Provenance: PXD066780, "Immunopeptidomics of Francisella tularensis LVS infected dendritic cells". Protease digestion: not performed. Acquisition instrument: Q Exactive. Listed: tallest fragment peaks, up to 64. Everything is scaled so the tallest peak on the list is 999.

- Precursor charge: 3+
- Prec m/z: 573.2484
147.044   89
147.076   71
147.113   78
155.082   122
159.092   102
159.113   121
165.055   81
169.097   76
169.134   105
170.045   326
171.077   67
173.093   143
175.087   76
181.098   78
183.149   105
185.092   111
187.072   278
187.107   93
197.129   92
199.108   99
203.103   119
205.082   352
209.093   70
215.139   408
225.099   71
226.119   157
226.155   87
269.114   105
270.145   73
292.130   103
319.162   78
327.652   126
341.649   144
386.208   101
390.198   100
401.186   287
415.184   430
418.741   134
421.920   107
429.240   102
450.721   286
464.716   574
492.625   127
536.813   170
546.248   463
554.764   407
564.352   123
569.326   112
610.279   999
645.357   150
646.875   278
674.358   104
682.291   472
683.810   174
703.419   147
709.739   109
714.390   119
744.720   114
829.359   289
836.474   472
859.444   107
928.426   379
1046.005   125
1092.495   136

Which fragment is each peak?
205.082 [y2+], 682.291 [b6+], 341.649 [b6++], 829.359 [b7+], 415.184 [b7++], 928.426 [b8+], 464.716 [b8++], 546.248 [b9++], 610.279 [b10++], 683.810 [b11++], 187.072 [y2-H2O+]

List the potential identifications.
GDSERHFVYQFM[+15.9949]GE [99%]

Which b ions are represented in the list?
b6, b7, b8, b9, b10 and b11.

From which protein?
H-2 class II histocompatibility antigen, A beta chain (H2-Ab1, P14483, Mus musculus), residues 28 to 41 (not unique: other genes encoding it, 1).

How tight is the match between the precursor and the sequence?
The m/z should be 573.2473 in theory, so the error is +1.8 ppm.